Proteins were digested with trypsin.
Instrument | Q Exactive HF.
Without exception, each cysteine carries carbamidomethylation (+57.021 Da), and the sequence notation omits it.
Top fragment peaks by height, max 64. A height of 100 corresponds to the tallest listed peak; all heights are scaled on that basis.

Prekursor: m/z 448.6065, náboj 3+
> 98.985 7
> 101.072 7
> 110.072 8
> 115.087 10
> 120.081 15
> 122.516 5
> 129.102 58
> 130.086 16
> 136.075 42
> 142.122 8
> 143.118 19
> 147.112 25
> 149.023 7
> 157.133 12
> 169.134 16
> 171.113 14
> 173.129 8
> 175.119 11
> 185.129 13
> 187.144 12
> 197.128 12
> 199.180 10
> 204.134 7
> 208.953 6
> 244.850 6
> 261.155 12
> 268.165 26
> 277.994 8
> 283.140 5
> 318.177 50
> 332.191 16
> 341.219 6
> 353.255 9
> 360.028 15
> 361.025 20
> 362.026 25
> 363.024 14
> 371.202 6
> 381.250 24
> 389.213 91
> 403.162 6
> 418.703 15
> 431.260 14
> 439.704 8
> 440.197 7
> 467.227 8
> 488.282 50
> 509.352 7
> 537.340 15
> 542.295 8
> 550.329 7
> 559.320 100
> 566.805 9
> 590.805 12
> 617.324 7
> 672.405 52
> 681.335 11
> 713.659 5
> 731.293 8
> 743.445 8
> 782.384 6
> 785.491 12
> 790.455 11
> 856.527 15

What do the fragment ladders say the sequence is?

Given a precursor m/z of 448.6065 and a charge of 3+, the neutral mass equals 1342.798 Da.

Series: y; read from: C-terminus; start: water plus a proton (19.018):
y1 147.112: +128.094 = K
y2 204.134: +57.022 = G
y3 261.155: +57.021 = G
y4 318.177: +57.022 = G
From the last y ion up to MH+: 1025.63 = an unassigned stretch

b-ion ladder, read starting at the N-terminus, from a single proton (1.007):
b(n) 389.213: +388.206 = an unassigned stretch
b(n) 488.282: +99.069 = V
b(n) 559.320: +71.038 = A
b(n) 672.405: +113.085 = L/I
b(n) 785.491: +113.086 = L/I
b(n) 856.527: +71.036 = A

b 856.527 plus y 318.177 differs from the neutral mass plus two protons by 170.11 = a gap that could be A + V, or G + L/I

The steps fix <388.206>VALLA<170.11>GGGK, where a mass stands for residues that they leave open. Any L could be I.

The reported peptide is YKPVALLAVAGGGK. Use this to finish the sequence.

388.206: YKP, 388.211 by calculation
170.11: VA, 170.106 by calculation
The whole peptide comes to 1342.797 Da, against 1342.798 measured.

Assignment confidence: almost certain
Fragment ions:
ion	m/z
b_5	559.320
b_3	389.213
y_1-H2O	129.102
b_6	672.405
b_4	488.282
y_4	318.177
imm Y	136.075
internal PVA	268.165
y_1	147.112
internal PVAL	381.250
internal VA-CO	143.118
internal PV-CO	169.134
y_1-NH3	130.086
b_8	856.527
internal VA	171.113
internal AL	185.129
b_7	785.491
internal AL-CO	157.133
internal PV	197.128
y_3	261.155
b_5-NH3	542.295
y_2	204.134
b_3-H2O	371.202